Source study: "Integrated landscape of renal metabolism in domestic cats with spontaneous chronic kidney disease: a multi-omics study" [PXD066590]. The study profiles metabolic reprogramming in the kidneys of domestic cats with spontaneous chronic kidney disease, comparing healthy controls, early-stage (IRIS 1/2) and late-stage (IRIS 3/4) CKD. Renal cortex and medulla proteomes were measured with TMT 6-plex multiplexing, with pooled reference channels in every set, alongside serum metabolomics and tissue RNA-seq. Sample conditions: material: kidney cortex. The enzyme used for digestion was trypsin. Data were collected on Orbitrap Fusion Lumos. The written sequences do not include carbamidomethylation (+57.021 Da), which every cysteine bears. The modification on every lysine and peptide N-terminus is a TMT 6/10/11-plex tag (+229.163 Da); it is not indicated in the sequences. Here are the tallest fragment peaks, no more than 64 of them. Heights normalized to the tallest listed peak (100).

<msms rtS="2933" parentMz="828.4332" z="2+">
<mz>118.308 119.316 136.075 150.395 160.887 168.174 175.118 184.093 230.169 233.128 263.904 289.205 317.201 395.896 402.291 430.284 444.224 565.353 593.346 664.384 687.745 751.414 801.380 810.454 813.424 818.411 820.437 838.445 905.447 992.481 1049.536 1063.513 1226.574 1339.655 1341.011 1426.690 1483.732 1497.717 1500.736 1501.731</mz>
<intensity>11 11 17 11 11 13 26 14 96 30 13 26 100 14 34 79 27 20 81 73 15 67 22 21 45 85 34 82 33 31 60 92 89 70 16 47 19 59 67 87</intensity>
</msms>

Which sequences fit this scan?
  SLYASSPGGPYATR	high

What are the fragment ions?
136.075: Imm-Y | 175.118: y1 | 230.169: whole tag | 289.205: a1 | 317.201: b1 | 402.291: a2 | 430.284: b2 | 444.224: y9-H2O^2 | 565.353: a3 | 593.346: b3 | 664.384: b4 | 751.414: b5 | 801.380: y8-NH3 | 810.454: a6 | 818.411: y8 | 820.437: b6-H2O | 838.445: b6 | 905.447: y9 | 992.481: y10 | 1049.536: b9 | 1063.513: y11 | 1226.574: y12 | 1339.655: y13

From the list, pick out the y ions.
y1, y8, y9, y10, y11, y12 and y13.

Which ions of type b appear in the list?
b1, b2, b3, b4, b5, b6 and b9.

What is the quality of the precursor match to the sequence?
Compared with the calculated m/z (828.4332), the error amounts to 0.0 ppm.

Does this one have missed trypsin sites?
There are none.